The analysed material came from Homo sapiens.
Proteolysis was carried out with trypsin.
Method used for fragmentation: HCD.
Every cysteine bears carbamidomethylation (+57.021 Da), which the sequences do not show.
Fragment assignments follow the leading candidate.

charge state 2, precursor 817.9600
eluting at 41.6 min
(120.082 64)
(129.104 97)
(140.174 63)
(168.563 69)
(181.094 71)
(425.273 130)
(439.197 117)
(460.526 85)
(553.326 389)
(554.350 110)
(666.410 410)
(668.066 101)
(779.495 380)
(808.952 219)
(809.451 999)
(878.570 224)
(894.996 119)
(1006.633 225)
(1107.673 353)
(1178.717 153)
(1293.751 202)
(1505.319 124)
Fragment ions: y3 425.273, b5-H2O 439.197, y4 553.326, y9++ 554.350, y5 666.410, y6 779.495, prec-H2O++ 808.952, prec-NH3++ 809.451, y7 878.570, y8 1006.633, y9 1107.673, y10 1178.717, y11 1293.751
Proposed peptide: QGGVN(+0.98)ATQVLIQHLR (0.90); Q(+0.98)GGVNATQVLIQHLR (0.05)
Positional isomers that this scan does not fully resolve.
PTMs: deamidation on N5
Elemental formula: C70H119N23O22
Matched intensity: 83%
Neutral mass: 1633.905 Da
Stretches of unproven order: Q1-V4, H13-R15